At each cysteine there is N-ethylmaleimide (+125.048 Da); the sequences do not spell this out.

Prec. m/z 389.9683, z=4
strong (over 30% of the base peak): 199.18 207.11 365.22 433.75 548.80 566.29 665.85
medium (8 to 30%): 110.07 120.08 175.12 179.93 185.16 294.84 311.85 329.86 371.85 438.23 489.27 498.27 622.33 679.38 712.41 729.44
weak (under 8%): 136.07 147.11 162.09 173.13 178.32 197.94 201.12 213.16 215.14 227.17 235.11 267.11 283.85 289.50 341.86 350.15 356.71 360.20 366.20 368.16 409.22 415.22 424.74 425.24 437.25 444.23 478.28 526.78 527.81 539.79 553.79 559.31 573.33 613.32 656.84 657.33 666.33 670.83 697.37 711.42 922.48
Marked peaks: 175.12: y1 +R | 729.44: y6 | 365.22: y6²⁺ | 433.75: y7²⁺ +H | 289.50: y7³⁺ | 498.27: y8²⁺ +E | 548.80: y9²⁺ +T | 366.20: y9³⁺ | 622.33: y10²⁺ +F | 415.22: y10³⁺ | 665.85: y11²⁺ +S | 444.23: y11³⁺ | 227.17: b2 +II | 711.42: y6-H2O | 712.41: y6-NH3 | 356.71: y6-NH3²⁺ | 424.74: y7-H2O²⁺ | 425.24: y7-NH3²⁺ | 489.27: y8-H2O²⁺ | 539.79: y9-H2O²⁺ | 613.32: y10-H2O²⁺ | 656.84: y11-H2O²⁺ | 657.33: y11-NH3²⁺ | 199.18: a2 | 173.13: int. IS-CO | 201.12: int. IS | 207.11: int. SF-CO | 215.14: int. TI | 235.11: int. SF | 267.11: int. EH | 350.15: int. TEH-H2O | 368.16: int. TEH | 110.07: immonium H | 120.08: immonium F
Top candidate: IISFTEHPSTIRR
Confidence: confident
Modified residues: none
Chemical formula: C69H113N21O20
Monoisotopic mass: 1555.8471 Da
Precursor error: -1.9 ppm
Explained intensity: 70%
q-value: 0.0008

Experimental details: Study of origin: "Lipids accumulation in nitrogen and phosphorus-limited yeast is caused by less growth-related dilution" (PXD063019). Species in the dataset: Yarrowia lipolytica and Rhodotorula toruloides. Recorded for this sample: strain: IFO0880; material: cells; method: label-free data-dependent acquisition, Orbitrap Fusion Lumos. Proteolytic enzyme: trypsin. Fragmentation by HCD.